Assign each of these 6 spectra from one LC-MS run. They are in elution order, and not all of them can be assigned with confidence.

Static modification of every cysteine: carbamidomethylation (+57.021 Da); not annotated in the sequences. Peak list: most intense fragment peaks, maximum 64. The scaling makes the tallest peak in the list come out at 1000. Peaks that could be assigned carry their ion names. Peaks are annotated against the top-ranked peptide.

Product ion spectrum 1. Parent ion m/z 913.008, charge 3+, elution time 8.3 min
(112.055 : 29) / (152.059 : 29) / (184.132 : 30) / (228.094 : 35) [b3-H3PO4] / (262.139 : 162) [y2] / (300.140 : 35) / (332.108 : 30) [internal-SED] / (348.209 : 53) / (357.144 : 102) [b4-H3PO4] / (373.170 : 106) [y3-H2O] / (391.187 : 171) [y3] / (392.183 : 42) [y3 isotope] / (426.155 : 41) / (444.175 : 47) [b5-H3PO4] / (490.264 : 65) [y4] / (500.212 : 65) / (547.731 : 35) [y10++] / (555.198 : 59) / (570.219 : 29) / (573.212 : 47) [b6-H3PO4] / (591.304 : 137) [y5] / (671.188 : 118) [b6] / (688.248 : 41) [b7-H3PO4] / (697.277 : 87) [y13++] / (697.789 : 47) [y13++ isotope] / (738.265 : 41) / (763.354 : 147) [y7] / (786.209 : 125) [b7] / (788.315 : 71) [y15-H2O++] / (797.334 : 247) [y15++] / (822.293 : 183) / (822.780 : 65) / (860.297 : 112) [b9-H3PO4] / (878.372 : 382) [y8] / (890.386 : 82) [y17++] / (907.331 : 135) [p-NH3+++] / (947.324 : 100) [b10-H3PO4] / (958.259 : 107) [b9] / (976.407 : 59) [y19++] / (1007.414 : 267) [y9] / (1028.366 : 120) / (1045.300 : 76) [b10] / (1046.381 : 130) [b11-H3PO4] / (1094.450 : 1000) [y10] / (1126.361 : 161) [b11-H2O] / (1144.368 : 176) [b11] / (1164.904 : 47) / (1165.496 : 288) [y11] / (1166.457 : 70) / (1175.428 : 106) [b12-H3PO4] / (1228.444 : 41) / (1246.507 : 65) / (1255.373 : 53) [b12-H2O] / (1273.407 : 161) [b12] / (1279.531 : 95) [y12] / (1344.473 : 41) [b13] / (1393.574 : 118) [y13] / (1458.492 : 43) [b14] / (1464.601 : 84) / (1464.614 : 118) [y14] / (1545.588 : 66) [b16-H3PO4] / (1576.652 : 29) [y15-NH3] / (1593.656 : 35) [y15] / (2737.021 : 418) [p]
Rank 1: SAS(+79.97)ESEDGDSVEANNASEDGDTVEDK, 60% / S(+79.97)ASESEDGDSVEANNASEDGDTVEDK, 25% / SASES(+79.97)EDGDSVEANNASEDGDTVEDK, 15%

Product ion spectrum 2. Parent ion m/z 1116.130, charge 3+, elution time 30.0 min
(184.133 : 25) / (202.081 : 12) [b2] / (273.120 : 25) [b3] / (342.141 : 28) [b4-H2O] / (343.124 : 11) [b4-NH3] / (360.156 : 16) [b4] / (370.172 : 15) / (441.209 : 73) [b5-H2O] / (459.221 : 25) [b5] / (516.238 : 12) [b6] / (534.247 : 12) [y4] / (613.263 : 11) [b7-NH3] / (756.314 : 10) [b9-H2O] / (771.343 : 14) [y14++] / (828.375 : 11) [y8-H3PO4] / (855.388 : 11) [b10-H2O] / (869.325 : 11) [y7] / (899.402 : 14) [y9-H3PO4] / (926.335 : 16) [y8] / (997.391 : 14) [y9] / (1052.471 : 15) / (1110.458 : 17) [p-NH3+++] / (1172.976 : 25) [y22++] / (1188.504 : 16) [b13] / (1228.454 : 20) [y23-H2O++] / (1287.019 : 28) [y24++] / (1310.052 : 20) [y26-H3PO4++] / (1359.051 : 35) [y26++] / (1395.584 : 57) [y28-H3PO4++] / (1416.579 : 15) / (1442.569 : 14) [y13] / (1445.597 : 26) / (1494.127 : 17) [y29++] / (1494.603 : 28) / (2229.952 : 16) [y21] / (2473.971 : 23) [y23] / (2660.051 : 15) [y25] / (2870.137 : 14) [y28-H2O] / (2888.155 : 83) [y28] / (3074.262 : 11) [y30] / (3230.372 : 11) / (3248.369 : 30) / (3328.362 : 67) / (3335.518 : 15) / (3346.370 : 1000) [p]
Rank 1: SNASVGNGSVEDANTDASEVSKDDAGPAS(+79.97)EEEK, 99%

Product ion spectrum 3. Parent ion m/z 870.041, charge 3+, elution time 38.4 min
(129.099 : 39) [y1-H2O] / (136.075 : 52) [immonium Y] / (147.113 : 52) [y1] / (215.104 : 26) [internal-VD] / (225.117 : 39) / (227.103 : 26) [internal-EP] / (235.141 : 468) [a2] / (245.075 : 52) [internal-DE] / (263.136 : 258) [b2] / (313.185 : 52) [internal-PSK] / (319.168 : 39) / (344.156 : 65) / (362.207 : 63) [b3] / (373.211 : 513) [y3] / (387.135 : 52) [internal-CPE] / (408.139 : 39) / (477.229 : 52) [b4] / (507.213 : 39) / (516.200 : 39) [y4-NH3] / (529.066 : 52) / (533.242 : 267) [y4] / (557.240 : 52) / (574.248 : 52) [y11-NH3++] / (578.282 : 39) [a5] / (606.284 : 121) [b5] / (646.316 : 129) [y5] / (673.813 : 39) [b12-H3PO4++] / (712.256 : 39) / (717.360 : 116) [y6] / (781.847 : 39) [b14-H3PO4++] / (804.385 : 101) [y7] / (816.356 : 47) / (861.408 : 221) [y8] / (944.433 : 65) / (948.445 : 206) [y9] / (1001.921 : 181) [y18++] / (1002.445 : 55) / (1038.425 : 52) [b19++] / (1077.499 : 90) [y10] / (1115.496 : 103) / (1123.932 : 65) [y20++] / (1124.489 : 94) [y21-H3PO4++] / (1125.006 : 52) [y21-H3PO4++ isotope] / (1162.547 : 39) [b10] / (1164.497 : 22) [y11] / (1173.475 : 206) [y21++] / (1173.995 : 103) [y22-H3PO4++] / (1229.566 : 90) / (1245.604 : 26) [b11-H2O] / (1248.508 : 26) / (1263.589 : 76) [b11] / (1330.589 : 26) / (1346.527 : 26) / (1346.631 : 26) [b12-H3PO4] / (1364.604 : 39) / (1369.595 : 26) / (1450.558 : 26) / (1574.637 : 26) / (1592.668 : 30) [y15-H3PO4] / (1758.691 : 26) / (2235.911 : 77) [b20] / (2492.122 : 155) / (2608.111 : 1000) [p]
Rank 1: YVVDEPSKDETT(+79.97)SESGSALCPEK, 45% / YVVDEPSKDET(+79.97)TSESGSALCPEK, 35% / YVVDEPSKDETTS(+79.97)ESGSALCPEK, 10% / YVVDEPS(+79.97)KDETTSESGSALCPEK, 10%

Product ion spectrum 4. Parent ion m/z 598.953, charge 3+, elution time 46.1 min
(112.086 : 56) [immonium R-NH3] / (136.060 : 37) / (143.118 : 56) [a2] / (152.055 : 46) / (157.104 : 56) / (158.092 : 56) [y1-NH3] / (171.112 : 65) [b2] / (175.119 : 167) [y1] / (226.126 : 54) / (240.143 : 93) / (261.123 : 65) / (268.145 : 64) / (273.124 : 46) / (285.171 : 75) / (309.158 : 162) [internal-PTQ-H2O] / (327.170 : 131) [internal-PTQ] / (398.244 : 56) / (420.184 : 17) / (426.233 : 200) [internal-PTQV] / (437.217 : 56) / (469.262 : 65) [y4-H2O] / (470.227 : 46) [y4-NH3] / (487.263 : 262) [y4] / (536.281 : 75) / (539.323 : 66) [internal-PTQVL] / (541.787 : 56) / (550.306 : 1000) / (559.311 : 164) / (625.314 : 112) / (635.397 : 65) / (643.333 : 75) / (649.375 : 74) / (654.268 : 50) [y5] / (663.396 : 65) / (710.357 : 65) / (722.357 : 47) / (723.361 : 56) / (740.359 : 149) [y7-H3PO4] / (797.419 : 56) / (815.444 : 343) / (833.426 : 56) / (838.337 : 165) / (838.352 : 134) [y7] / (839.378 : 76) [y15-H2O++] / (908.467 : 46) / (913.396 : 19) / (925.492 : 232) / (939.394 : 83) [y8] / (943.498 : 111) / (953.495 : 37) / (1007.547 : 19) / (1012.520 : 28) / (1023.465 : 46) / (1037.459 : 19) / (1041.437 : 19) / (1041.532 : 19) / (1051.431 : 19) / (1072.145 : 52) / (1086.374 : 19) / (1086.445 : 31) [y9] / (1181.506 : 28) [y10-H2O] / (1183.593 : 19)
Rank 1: VAPTQVLM(+15.99)TPSS(+79.97)PQSR, 95%

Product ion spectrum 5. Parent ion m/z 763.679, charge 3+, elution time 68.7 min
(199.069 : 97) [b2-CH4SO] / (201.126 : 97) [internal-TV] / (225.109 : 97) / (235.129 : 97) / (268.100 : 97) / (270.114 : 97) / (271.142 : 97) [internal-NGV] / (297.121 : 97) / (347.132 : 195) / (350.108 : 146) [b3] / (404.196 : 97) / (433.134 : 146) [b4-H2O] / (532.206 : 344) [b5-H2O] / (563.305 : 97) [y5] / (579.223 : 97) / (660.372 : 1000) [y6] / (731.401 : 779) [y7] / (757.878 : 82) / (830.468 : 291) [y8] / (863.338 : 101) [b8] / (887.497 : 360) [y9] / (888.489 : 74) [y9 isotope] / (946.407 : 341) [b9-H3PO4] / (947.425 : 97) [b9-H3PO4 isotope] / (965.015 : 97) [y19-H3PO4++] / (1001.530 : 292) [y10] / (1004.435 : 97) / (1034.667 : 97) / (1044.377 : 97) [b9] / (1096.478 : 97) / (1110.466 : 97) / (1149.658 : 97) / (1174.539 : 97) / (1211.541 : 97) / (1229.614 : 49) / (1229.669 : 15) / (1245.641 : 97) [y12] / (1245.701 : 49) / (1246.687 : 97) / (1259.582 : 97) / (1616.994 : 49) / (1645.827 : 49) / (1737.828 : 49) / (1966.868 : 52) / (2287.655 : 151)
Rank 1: DM(+15.99)STVQNAT(+79.97)PFNGVAPSTTVR, 85% / DM(+15.99)ST(+79.97)VQNATPFNGVAPSTTVR, 10%

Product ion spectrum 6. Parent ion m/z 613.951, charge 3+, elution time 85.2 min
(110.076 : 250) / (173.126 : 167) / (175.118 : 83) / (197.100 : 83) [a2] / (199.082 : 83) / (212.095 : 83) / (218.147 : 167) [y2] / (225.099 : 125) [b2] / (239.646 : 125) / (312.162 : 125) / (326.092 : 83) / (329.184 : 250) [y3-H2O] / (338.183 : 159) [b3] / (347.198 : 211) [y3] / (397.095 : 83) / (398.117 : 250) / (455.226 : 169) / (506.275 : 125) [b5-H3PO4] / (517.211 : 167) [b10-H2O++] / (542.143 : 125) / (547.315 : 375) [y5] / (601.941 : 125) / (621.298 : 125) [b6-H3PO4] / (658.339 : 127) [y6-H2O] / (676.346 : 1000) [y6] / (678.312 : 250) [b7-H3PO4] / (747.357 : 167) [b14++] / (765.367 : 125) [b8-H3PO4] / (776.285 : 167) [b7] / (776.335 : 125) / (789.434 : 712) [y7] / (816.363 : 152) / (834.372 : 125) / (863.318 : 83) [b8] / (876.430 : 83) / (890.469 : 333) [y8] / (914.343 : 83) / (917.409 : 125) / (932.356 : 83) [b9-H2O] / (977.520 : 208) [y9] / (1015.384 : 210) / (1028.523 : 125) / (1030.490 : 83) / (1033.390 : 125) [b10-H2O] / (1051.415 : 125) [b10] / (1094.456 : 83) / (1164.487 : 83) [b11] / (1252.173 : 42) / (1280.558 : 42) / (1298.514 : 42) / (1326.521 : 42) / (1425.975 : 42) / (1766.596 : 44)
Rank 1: HSLS(+79.97)VDGSSTLESIEAK, 98%

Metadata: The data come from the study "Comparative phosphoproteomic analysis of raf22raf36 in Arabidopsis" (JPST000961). The sample was obtained from Arabidopsis thaliana. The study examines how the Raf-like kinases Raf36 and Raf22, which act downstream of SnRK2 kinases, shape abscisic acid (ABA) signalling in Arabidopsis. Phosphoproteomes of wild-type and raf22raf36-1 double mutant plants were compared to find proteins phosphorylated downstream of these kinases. Proteolytic enzyme: trypsin. Acquired on TripleTOF 5600.